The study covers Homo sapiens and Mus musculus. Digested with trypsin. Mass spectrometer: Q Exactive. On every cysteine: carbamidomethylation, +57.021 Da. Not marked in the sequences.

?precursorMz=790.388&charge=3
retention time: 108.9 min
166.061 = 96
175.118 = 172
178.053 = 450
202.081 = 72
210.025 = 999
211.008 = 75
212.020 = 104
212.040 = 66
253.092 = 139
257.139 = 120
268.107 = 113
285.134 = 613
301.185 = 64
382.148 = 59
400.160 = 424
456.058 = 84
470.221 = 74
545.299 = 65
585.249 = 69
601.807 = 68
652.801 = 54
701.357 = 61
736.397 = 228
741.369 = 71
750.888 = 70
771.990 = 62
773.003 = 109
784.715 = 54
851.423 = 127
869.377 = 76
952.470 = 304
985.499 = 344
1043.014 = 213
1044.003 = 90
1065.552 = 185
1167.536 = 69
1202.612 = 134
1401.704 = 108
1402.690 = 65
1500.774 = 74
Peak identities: y1 at 175.118 | int. HD at 253.092 | a2 at 257.139 | b2 at 285.134 | b3-H2O at 382.148 | b3 at 400.160 | int. PDSAV at 470.221 | y10 2+ at 601.807 | b12 2+ at 652.801 | y12 2+ at 701.357 | y6 at 736.397 | y13 2+ at 750.888 | parent-NH3 3+ at 784.715 | y7 at 851.423 | b8 at 869.377 | y8 at 952.470 | y18 2+ at 985.499 | y19 2+ at 1043.014 | y9 at 1065.552 | b11 at 1167.536 | y10 at 1202.612 | y12 at 1401.704 | y13 at 1500.774
Top candidate: FHDPDSAVVAQHLTN(deam)TVFVDR [near certain, 99%]
Modified residues: deamidation on N15
Formula: C105H157N29O34
Monoisotopic mass: 2368.1448 Da
Intensity explained: 59%
Residues the ladder does not order: F1-H2, P4-V8, A10-Q11, T16-D20